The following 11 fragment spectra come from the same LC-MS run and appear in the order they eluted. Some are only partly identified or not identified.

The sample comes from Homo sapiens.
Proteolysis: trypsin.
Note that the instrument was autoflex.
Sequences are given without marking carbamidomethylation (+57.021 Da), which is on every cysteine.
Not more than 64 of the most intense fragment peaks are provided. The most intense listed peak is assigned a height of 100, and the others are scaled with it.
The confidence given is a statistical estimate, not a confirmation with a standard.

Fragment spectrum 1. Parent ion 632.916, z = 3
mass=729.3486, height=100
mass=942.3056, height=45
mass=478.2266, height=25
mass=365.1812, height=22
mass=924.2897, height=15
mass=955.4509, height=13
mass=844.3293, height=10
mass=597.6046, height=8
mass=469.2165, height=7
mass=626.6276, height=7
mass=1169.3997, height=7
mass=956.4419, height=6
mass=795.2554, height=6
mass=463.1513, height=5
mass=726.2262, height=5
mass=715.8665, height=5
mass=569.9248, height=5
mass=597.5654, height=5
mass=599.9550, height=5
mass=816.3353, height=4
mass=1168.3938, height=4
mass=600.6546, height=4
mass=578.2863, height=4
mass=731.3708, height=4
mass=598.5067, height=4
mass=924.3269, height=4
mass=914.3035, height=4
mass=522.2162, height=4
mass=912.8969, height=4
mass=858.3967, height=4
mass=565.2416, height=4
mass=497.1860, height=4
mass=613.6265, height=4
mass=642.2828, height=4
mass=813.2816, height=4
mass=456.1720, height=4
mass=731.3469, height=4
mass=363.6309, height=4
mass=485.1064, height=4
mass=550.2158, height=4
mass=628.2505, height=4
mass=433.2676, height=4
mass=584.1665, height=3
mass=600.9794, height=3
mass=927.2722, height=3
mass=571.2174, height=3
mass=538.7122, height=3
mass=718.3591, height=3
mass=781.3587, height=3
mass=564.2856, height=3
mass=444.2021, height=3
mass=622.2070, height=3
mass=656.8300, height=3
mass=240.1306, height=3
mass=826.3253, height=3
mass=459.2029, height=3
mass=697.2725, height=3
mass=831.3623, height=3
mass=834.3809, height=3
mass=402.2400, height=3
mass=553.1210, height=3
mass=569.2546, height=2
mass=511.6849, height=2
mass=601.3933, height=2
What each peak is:
  729.3486 y6
  942.3056 b8
  478.2266 y8²⁺
  365.1812 y6²⁺
  924.2897 b8-H2O
  955.4509 y8
  844.3293 b8-H3PO4
  469.2165 y8-H2O²⁺
  795.2554 b7-H2O
  463.1513 b8-NH3²⁺
  726.2262 b6
  1168.3938 b10
  858.3967 y7
  813.2816 b7
  456.1720 int PEDN
  628.2505 b6-H3PO4
  444.2021 b4
Candidate peptides:
1) KAEDS[Phospho]DSEPEPEDNVR (90%)
Bonds covered: 6 of 15

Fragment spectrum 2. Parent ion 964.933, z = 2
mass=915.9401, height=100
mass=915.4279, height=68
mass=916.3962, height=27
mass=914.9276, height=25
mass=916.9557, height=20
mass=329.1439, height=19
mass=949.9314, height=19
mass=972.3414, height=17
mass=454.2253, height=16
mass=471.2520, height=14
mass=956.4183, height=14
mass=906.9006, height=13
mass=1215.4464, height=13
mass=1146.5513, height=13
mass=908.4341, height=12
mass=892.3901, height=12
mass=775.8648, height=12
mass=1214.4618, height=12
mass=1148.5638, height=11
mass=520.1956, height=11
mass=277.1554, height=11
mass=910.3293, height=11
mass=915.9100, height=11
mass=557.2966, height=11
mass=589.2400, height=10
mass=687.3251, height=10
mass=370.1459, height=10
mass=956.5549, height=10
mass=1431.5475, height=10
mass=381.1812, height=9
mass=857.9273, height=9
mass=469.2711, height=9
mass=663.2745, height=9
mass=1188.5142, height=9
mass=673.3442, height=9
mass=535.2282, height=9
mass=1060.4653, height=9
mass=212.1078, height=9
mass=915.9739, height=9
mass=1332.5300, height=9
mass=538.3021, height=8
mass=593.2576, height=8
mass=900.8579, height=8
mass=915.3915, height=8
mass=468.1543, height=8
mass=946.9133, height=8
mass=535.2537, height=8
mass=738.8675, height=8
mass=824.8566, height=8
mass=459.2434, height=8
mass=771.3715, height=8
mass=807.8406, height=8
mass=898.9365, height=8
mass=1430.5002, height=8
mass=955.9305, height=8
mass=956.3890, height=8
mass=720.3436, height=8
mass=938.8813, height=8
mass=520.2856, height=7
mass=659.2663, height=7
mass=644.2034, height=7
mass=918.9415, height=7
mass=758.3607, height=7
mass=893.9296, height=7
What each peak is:
  915.9401 prec-H3PO4²⁺
  956.4183 prec-NH3²⁺
  557.2966 y5
  955.9305 prec-H2O²⁺
  720.3436 b7-H3PO4
Candidate peptides:
1) S[Phospho]PLEHSSPEKEAPSPEK (55%)
2) other (45%)

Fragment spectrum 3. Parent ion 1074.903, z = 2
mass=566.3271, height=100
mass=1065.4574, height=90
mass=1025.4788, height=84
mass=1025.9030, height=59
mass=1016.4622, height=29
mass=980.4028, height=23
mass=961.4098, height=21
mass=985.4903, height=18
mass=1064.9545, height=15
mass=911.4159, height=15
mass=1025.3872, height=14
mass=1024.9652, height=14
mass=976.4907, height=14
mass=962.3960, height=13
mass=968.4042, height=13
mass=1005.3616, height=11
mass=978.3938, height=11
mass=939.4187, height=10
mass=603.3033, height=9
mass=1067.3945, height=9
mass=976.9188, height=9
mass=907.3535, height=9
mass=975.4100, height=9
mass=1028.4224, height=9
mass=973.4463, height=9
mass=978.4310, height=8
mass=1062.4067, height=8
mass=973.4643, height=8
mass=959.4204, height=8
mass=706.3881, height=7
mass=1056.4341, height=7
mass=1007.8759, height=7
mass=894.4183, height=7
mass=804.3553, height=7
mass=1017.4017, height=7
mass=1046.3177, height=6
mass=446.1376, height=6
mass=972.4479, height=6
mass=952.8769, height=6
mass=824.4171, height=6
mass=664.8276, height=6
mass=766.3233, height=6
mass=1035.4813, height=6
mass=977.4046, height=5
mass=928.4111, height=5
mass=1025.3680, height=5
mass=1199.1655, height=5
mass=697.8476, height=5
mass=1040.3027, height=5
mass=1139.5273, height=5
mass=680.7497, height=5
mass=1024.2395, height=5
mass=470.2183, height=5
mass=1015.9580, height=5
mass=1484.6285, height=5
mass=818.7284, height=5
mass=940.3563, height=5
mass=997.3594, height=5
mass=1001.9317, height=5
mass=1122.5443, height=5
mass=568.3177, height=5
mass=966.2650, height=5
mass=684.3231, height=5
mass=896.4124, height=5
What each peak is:
  1025.9030 prec-H3PO4²⁺
  978.3938 y9
  603.3033 y6
  907.3535 y8
  446.1376 b4-H3PO4
  952.8769 b19-H3PO4²⁺
  766.3233 y15-NH3²⁺
  1040.3027 b10-H2O
  1122.5443 y11-H3PO4
Candidate peptides:
1) T[Phospho]CSDGGPSSELAHS[Phospho]PTNSGK (35%)
2) TCS[Phospho]DGGPSSELAHS[Phospho]PTNSGK (20%)
3) TCSDGGPSS[Phospho]ELAHS[Phospho]PTNSGK (15%)
4) TCSDGGPS[Phospho]SELAHS[Phospho]PTNSGK (15%)
5) other (15%)
The fragments leave the site open.

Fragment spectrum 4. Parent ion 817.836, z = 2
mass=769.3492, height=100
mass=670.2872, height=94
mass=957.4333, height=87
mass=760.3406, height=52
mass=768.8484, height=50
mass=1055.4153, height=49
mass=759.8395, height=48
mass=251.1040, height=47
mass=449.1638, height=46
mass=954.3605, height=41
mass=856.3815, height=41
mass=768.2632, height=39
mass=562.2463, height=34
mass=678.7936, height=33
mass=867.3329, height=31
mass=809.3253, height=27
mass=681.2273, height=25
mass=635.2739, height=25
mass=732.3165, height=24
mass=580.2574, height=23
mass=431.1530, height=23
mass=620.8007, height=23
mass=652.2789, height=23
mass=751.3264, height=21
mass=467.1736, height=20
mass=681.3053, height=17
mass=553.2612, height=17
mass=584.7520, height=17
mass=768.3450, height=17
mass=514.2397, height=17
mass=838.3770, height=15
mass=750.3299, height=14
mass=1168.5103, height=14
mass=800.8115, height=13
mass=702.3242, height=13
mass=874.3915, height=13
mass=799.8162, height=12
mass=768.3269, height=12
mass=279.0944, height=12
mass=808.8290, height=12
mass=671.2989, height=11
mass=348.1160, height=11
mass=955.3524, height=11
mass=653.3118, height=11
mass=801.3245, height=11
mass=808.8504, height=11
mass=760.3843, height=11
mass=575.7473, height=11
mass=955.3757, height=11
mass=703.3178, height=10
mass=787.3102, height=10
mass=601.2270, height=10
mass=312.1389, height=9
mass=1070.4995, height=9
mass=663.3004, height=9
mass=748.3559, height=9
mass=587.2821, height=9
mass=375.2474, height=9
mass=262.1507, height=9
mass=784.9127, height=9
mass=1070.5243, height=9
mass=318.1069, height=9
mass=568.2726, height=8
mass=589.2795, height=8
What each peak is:
  769.3492 y7-H3PO4
  670.2872 y6-H3PO4
  957.4333 y9-H3PO4
  768.8484 prec-H3PO4²⁺
  1055.4153 y9
  251.1040 a2
  449.1638 b4-H2O
  954.3605 y8
  856.3815 y8-H3PO4
  768.2632 y6
  562.2463 b5-H2O
  678.7936 y12²⁺
  867.3329 y7
  809.3253 prec-NH3²⁺
  681.2273 y5
  635.2739 y11²⁺
  580.2574 b5
  751.3264 y13-H2O²⁺
  467.1736 b4
  681.3053 b6
  584.7520 y10²⁺
  768.3450 b7
  514.2397 y4
  750.3299 b7-H2O
  1168.5103 y10
  279.0944 b2
  808.8290 prec-H2O²⁺
  348.1160 b3-H2O
  653.3118 a6
  575.7473 y10-H2O²⁺
  663.3004 b6-H2O
  262.1507 y2
  1070.5243 y10-H3PO4
Candidate peptides:
1) DYSTLTSVSS[Phospho]HDSR (95%)
Bonds covered: 10 of 13

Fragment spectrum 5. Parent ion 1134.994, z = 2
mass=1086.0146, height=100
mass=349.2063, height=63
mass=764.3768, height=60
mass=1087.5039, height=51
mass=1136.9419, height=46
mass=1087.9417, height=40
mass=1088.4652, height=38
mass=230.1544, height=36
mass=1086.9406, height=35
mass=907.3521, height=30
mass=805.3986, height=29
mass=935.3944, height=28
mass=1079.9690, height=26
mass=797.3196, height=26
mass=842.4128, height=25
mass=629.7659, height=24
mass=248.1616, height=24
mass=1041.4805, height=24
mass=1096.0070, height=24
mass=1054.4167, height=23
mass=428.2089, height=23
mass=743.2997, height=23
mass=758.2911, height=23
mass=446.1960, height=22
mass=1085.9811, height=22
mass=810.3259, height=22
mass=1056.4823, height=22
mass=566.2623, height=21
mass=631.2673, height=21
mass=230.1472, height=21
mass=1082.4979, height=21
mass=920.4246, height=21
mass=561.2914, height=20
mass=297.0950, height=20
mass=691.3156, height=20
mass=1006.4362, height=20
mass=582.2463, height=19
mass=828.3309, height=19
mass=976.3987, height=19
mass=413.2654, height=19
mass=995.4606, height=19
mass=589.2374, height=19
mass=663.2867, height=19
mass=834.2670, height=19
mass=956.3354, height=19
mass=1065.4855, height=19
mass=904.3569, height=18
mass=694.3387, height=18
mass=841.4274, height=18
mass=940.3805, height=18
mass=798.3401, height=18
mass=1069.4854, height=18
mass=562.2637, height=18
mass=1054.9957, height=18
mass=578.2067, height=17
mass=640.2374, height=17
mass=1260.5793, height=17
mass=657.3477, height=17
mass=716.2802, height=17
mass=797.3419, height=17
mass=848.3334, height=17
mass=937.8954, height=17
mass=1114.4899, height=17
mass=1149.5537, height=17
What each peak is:
  1086.0146 prec-H3PO4²⁺
  349.2063 y3
  764.3768 y7
  248.1616 y2
  428.2089 b4-H3PO4
  810.3259 b7
  230.1472 b2
  1082.4979 y11
  561.2914 y5-H2O
  995.4606 y10
  1065.4855 y11-NH3
  562.2637 y5-NH3
  640.2374 b5
Candidate peptides:
1) TKS[Phospho]ENGLEFTSSGSANTETTK (65%)
2) T[Phospho]KSENGLEFTSSGSANTETTK (20%)
3) other (15%)
The fragments leave the site open.

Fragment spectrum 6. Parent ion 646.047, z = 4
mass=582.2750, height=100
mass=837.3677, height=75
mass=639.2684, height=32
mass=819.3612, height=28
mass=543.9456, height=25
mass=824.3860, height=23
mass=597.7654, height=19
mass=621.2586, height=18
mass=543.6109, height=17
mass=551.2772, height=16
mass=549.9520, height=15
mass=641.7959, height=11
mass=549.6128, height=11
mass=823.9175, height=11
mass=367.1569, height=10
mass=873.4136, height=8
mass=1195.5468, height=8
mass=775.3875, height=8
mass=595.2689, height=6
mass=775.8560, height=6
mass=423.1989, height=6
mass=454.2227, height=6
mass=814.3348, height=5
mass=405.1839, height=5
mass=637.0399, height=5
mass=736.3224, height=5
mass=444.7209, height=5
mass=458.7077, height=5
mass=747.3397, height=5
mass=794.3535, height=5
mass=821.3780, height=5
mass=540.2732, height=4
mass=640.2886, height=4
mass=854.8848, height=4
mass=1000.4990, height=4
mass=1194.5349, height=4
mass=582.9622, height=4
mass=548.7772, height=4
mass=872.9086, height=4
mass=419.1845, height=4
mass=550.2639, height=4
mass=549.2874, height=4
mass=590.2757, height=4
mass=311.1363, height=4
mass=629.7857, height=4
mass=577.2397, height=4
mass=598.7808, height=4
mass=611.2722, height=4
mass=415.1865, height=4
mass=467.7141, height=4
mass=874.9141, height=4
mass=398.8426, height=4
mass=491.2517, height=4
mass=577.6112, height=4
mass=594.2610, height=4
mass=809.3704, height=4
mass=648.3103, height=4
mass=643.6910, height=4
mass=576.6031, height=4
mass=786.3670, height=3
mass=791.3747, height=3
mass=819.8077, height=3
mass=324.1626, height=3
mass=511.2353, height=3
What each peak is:
  582.2750 y16³⁺
  837.3677 b8
  639.2684 b6
  819.3612 b8-H2O
  824.3860 y15²⁺
  597.7654 y10²⁺
  621.2586 b6-H2O
  551.2772 int PPGDAL
  641.7959 prec-NH3⁴⁺
  823.9175 y16-H3PO4²⁺
  367.1569 int PPGD
  873.4136 y16²⁺ 13C
  775.3875 y15-H3PO4²⁺
  775.8560 y14²⁺
  423.1989 b4
  814.3348 y6
  405.1839 b4-H2O
  736.3224 b7
  458.7077 b9-H2O²⁺
  747.3397 y13²⁺
  1194.5349 y10
  548.7772 y10-H3PO4²⁺
  872.9086 y16²⁺
  419.1845 b8²⁺
  311.1363 b6-H2O²⁺
  611.2722 a6
  467.7141 b9²⁺
  809.3704 a8
  648.3103 y18³⁺
  786.3670 y22³⁺
  791.3747 b16²⁺
Candidate peptides:
1) HSPTSEPTPPGDALPPVSS[Phospho]PHTHR (75%)
2) HSPTSEPTPPGDALPPVSSPHT[Phospho]HR (15%)
3) other (10%)
The fragments leave the site open.

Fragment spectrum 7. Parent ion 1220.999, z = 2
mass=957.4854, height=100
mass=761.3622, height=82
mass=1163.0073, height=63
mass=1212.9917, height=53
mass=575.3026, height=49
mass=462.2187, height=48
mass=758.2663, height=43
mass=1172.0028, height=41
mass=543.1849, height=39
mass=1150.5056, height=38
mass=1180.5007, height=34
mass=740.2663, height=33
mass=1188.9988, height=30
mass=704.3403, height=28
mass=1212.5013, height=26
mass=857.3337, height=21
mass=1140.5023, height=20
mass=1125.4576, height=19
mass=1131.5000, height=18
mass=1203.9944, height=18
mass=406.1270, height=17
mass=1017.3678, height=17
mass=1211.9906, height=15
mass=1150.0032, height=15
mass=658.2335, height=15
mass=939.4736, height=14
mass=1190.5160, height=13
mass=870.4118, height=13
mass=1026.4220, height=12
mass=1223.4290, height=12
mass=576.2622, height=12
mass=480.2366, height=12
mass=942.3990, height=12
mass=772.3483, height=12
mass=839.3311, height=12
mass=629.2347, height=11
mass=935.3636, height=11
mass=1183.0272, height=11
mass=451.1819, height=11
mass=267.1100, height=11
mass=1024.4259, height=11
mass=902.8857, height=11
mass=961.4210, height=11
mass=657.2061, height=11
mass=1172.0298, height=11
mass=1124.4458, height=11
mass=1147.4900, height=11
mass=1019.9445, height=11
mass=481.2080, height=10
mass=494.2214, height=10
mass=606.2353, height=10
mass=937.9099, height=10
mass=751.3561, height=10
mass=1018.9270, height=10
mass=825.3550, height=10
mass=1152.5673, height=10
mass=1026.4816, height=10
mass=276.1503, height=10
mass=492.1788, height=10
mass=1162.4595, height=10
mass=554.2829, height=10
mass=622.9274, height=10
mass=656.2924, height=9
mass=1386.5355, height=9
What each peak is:
  957.4854 y9
  761.3622 y7
  575.3026 y5
  462.2187 y4
  758.2663 b6
  1172.0028 prec-H3PO4²⁺
  543.1849 b4
  740.2663 b6-H2O
  1188.9988 prec-CH4SO²⁺
  704.3403 y6
  1212.5013 prec-NH3²⁺
  857.3337 b7
  406.1270 b3
  1017.3678 b8
  1211.9906 prec-H2O²⁺
  939.4736 y9-H2O
  839.3311 b7-H2O
  267.1100 int EH
  1147.4900 y21-H2O²⁺
  276.1503 y2
  1386.5355 b13-H3PO4
Candidate peptides:
1) EM[Oxidation]EHNTVCAAGTS[Phospho]PVGEIGEEK (90%)
2) EM[Oxidation]EHNTVCAAGT[Phospho]SPVGEIGEEK (5%)
The fragments leave the site open.
Bonds covered: 11 of 21

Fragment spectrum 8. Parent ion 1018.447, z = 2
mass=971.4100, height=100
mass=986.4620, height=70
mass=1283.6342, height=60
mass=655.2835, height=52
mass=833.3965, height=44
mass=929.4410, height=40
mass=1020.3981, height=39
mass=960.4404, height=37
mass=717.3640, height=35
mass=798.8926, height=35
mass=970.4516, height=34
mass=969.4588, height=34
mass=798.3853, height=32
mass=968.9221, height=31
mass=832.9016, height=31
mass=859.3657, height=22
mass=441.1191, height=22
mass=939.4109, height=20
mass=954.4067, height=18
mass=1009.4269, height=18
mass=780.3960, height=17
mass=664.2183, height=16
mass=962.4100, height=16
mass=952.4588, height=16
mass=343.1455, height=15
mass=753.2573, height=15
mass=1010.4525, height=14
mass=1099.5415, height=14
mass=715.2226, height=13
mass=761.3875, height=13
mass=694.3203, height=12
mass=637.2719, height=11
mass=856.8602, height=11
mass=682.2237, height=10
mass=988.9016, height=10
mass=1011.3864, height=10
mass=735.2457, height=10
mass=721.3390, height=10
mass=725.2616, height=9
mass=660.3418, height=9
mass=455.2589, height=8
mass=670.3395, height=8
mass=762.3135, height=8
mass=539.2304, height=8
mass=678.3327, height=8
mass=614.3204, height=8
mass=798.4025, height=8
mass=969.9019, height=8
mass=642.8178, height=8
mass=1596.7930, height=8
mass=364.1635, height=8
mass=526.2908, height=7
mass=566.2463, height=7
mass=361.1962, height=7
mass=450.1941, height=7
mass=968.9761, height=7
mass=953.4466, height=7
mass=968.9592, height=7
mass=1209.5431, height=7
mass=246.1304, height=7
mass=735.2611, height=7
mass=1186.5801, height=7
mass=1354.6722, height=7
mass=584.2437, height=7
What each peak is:
  986.4620 y12
  1283.6342 y15
  655.2835 b7-H3PO4
  833.3965 y20-H3PO4²⁺ 13C
  929.4410 y11
  717.3640 y9
  798.8926 y19²⁺ 13C
  969.4588 prec-H3PO4²⁺
  798.3853 y19²⁺
  832.9016 y20-H3PO4²⁺
  441.1191 b3
  1009.4269 prec-H2O²⁺
  664.2183 b6-H2O
  952.4588 b10-H3PO4
  343.1455 b3-H3PO4
  753.2573 b7
  1099.5415 y13
  682.2237 b6
  735.2457 b7-H2O
  725.2616 a7
  660.3418 y8
  246.1304 a2
  1186.5801 y14
  1354.6722 y16
  584.2437 b6-H3PO4
Candidate peptides:
1) CLS[Phospho]PGSAPSLGPDGGGGGSGLR (90%)
Bonds covered: 9 of 21

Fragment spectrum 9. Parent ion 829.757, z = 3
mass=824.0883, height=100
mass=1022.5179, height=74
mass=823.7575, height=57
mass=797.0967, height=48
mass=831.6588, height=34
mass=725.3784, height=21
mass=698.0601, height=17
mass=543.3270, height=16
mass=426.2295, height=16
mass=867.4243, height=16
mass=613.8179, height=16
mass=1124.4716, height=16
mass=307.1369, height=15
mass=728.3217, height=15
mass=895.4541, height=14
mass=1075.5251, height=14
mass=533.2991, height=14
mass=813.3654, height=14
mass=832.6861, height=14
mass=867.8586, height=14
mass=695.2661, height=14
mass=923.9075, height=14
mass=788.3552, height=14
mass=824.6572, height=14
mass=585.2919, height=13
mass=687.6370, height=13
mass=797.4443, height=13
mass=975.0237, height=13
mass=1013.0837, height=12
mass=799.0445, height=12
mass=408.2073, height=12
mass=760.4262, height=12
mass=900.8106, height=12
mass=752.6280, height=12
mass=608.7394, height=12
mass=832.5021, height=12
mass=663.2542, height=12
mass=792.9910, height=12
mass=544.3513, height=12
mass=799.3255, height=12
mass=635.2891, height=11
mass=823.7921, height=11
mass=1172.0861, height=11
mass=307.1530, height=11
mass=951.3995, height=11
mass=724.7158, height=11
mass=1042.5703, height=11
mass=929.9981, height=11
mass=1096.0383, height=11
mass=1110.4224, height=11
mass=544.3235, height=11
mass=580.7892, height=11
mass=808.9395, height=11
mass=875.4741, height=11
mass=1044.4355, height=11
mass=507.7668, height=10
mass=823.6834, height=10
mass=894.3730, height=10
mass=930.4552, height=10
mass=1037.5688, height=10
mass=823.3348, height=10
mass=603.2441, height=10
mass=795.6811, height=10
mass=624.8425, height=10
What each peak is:
  824.0883 prec-NH3³⁺
  1022.5179 y19²⁺
  823.7575 prec-H2O³⁺
  797.0967 prec-H3PO4³⁺
  426.2295 b4-H2O
  867.4243 y15²⁺
  724.7158 y20³⁺
  875.4741 y17-H3PO4²⁺
  1037.5688 y20-H3PO4²⁺
  624.8425 y10²⁺
Candidate peptides:
1) EVSKPVGGAEGVEVPRS[Phospho]PVLLCK (60%)
2) other (40%)

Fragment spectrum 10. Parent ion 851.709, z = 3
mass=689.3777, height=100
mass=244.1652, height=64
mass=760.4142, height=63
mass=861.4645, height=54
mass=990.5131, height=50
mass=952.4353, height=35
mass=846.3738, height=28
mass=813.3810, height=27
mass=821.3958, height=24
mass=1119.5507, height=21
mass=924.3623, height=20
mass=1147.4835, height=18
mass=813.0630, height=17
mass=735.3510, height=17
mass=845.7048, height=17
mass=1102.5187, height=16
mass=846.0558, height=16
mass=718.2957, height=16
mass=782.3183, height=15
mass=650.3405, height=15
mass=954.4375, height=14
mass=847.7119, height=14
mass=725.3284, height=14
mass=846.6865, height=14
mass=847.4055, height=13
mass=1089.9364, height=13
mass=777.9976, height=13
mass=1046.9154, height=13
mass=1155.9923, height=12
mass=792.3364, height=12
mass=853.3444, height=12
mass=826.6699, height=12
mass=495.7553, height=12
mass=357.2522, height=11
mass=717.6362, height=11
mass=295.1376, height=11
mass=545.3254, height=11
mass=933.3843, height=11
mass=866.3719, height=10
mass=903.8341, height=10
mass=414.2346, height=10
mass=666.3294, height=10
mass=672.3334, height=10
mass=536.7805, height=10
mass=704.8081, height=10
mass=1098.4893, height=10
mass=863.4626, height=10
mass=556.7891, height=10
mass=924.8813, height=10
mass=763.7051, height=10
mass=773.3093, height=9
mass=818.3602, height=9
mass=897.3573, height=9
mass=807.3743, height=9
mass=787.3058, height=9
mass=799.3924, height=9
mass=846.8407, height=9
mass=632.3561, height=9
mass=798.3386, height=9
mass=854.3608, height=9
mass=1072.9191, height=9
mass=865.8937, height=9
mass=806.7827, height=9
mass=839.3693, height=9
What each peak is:
  689.3777 y7
  244.1652 y2
  760.4142 y8
  861.4645 y9
  990.5131 y10
  952.4353 b8
  821.3958 b7
  1119.5507 y11
  924.3623 b16-NH3²⁺
  845.7048 prec-H2O³⁺
  1102.5187 y11-NH3
  782.3183 b13²⁺
  1089.9364 b20-H2O²⁺
  1046.9154 b19-NH3²⁺
  792.3364 y15-H2O²⁺
  495.7553 y10²⁺
  357.2522 y3
  545.3254 y5
  773.3093 b13-H2O²⁺
  897.3573 b15²⁺
  846.8407 b14²⁺
  632.3561 y6
Candidate peptides:
1) SFSKEELMSS[Phospho]DLEETAGSTSIPK (70%)
2) SFSKEELMS[Phospho]SDLEETAGSTSIPK (30%)
The fragments leave the site open.

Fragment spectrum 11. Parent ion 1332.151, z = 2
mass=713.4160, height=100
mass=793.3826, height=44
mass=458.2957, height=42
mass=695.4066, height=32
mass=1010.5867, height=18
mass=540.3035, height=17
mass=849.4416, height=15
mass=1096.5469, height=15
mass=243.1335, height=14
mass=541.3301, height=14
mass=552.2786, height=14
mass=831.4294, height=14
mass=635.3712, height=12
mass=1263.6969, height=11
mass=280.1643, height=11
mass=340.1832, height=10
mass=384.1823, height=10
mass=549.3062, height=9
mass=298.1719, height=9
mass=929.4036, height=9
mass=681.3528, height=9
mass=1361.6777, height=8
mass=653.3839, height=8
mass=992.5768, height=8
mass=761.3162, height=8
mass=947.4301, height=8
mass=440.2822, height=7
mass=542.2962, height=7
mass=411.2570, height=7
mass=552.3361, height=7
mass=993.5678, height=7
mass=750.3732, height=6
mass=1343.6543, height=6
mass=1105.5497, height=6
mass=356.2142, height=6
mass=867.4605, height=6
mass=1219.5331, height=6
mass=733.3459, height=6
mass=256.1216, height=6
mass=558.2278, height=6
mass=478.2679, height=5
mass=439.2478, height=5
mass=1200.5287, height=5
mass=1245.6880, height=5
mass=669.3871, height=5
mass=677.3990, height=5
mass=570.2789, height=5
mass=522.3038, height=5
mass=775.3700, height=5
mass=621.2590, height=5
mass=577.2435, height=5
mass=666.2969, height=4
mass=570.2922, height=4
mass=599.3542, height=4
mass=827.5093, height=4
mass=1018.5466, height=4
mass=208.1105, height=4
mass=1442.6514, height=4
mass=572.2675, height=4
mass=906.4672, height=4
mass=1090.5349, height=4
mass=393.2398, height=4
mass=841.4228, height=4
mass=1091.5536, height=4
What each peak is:
  793.3826 y7
  458.2957 y4
  695.4066 y7-H3PO4
  243.1335 b2
  541.3301 y5-H3PO4
  635.3712 b6-H2O
  1263.6969 y13-H3PO4
  340.1832 int EIP
  1361.6777 y13
  653.3839 b6
  992.5768 y10-H3PO4
  440.2822 y4-H2O
  411.2570 int IPVT
  552.3361 b5
  1343.6543 y13-H2O
  1105.5497 y22-H3PO4²⁺
  356.2142 b3
  775.3700 y7-H2O
  1018.5466 b10-H2O
  906.4672 y8
Candidate peptides:
1) IEIPVTPTGQS[Phospho]VPSSPSIPGT[Phospho]PTLK (50%)
2) IEIPVT[Phospho]PTGQSVPSSPSIPGT[Phospho]PTLK (20%)
3) IEIPVTPT[Phospho]GQSVPSSPSIPGT[Phospho]PTLK (10%)
4) other (20%)
The fragments leave the site open.